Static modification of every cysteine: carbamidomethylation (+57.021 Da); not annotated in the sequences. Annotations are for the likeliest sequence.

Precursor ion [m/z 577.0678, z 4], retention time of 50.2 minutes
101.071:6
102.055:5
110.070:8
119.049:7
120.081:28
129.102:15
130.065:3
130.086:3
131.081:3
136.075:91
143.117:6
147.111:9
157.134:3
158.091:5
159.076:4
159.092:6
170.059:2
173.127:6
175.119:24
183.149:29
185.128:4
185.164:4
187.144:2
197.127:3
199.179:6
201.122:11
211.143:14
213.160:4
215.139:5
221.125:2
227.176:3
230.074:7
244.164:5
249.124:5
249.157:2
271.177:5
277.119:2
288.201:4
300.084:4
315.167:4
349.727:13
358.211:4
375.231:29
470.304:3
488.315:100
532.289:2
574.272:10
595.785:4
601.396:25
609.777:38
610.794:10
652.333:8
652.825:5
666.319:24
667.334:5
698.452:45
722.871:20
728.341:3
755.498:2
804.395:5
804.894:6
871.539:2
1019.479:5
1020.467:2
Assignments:
mz,ion
175.12,y1 +R
288.20,y2 +L
375.23,y3 +S
488.32,y4 +I
601.40,y5 +I
698.45,y6 +P
349.73,y6++
230.07,b3 +GGD
728.34,b7
1019.48,b10 +GPH
574.27,b11++ +Q
609.78,b12++ +A
666.32,b13++ +I
722.87,b14++ +L
804.40,b15++ +Y
158.09,y1-NH3
271.18,y2-NH3
358.21,y3-NH3
470.30,y4-H2O
157.13,AI-CO internal
173.13,IS-CO internal
183.15,PI-CO internal
185.13,AI internal
187.14,IT-CO internal
197.13,IT-H2O internal
201.12,IS internal
211.14,PI internal
215.14,IT internal
221.13,TF-CO internal
249.12,TF internal
101.07,imm(Q)
110.07,imm(H)
120.08,imm(F)
136.08,imm(Y)
804.89,b15++ isotope
Proposed peptides: {"GGDITFHGPHQAILYPIISLR": "firm, 99%"}
PTMs: none; Chemical formula: C107H165N29O28; Matched intensity: 81%; Bonds covered: 13 of 20; Residues the ladder does not order: G1-D3, I4-H7, G8-H10

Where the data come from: The sample derives from Arabidopsis thaliana. Sample details: strain: Col-0; material: seedling nuclei; time: 15-day-old seedlings; medium: MS medium with 1% sucrose; extract: nuclear protein extract. The digesting enzyme was trypsin. Acquired on Q Exactive Plus.